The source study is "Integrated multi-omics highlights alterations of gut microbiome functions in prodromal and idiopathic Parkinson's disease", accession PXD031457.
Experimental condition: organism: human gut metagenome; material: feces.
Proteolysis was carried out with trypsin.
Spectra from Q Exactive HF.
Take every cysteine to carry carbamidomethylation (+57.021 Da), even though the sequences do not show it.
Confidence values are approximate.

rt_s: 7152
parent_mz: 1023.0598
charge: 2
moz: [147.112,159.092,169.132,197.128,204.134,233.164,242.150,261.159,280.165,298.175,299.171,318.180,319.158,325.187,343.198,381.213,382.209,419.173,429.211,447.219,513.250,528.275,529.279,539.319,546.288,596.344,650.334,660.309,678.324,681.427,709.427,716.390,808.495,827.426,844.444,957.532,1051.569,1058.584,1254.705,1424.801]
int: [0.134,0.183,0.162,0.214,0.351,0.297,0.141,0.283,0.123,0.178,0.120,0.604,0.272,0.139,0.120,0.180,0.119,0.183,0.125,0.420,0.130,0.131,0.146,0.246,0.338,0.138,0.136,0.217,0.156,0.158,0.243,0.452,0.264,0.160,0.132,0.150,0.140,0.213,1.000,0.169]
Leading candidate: IFGMTAGLPVTLEGLVGANGK (98%)
Chemical formula: C92H153N23O27S
Calculated mass: 2044.1027 Da
Error: +1.1 ppm
Share of listed intensity explained: 57%
Cleavages seen: 10 of 20
Labelled peaks: 147.112 is y1, 204.134 is y2, 844.444 is y9, 957.532 is y10, 1058.584 is y11, 1254.705 is y13, 1424.801 is y15, 261.159 is b2, 318.180 is b3, 678.324 is b7, 429.211 is y5-NH3, 528.275 is y6-NH3, 827.426 is y9-NH3, 660.309 is b7-H2O, 233.164 is a2, 650.334 is a7, 169.132 is internal PV-CO, 197.128 is internal PV, 242.150 is internal AGL, 280.165 is internal PVT-H2O, 298.175 is internal PVT, 343.198 is internal TAGL